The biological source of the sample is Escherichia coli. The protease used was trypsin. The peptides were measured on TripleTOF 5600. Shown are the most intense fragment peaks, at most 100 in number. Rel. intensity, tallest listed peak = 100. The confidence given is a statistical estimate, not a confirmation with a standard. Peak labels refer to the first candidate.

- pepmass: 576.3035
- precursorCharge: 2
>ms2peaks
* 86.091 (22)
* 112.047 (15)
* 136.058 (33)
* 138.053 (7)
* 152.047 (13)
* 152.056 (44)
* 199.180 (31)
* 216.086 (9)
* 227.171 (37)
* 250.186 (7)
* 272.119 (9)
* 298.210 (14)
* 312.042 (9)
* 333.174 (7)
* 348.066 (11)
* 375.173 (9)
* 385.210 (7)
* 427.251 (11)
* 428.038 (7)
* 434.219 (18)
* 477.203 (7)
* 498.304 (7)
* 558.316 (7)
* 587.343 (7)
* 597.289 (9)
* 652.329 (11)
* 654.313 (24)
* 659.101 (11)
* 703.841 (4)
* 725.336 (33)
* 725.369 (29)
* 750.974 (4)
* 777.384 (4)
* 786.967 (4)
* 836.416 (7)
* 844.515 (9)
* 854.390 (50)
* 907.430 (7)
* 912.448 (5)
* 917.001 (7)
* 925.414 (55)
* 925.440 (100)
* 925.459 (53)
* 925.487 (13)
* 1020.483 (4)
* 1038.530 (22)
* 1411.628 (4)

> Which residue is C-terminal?
Lysine [K].

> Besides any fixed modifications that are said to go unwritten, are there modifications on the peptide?
No, none.

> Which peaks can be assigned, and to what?
* 925.414 = y9
* 854.390 = y8
* 227.171 = b2
* 725.336 = y7
* 199.180 = a2
* 654.313 = y6
* 1038.530 = y10
* 434.219 = y4
* 298.210 = b3
* 427.251 = b4
* 597.289 = y5
* 333.174 = y3
* 907.430 = y9-H2O
* 1020.483 = y10-H2O

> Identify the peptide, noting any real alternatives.
LLAEAGYTADK
Probability correct: 99%

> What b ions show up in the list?
b2, b3 and b4.

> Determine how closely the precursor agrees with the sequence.
The m/z calculates to 576.3008, so the error is +4.7 ppm.

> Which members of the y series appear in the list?
y3, y4, y5, y6, y7, y8, y9 and y10.

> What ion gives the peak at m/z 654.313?
What appears at m/z 654.313 is y6, namely the last 6 residues (GYTADK), charge 1+.